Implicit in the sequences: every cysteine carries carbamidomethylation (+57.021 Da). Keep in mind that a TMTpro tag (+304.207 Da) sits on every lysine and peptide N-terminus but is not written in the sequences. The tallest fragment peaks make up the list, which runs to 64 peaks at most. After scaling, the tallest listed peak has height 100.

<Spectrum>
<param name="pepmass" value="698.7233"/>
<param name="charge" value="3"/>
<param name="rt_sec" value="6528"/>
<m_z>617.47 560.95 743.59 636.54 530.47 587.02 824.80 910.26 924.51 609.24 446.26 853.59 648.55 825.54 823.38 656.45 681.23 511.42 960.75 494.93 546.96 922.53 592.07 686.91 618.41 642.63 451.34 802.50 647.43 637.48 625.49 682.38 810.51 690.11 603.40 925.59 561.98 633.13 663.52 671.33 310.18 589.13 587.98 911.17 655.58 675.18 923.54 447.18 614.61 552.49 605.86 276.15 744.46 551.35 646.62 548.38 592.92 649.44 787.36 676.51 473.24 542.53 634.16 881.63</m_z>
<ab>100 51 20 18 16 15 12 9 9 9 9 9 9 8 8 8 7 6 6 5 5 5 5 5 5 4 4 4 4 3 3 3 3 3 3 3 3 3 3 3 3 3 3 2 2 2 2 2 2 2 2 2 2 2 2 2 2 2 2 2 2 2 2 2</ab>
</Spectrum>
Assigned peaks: 276.15 (y2 +TR); 446.26 (y4 +GL); 609.24 (y5 +Y); 823.38 (y7 +DV); 922.53 (y8 +V); 802.50 (b5); 530.47 (b7^2 +WA); 587.02 (b8^2 +L); 636.54 (b9^2 +V); 743.59 (b11^2 +DV); 824.80 (b12^2 +Y); 853.59 (b13^2 +G); 910.26 (b14^2 +L); 671.33 (b4-H2O); 447.18 (y4 13C); 923.54 (y8 13C)
Call: TADPLWALVDVYGLTR
Match confidence: 90%
Not ruled out: nothing close
PTMs: only the fixed ones
Molecular formula: C91[13C]7H153N21[15N]2O27
Monoisotopic mass: 2093.1482 Da
Precursor error: -0.1 ppm
Explained intensity: 31%
Source protein: E3 ubiquitin-protein ligase NEURL1 (NEURL1, O76050)
Taxon: Homo sapiens
Observed mass: 2093.148 Da

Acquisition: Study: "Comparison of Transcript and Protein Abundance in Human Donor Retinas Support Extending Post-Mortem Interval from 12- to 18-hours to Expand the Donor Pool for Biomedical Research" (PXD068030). Sample from Homo sapiens. The peptides come from proteins digested with trypsin. MS/MS on Orbitrap Eclipse, fragmentation by CID. MS2 resolution: low (0.5 m/z tolerance).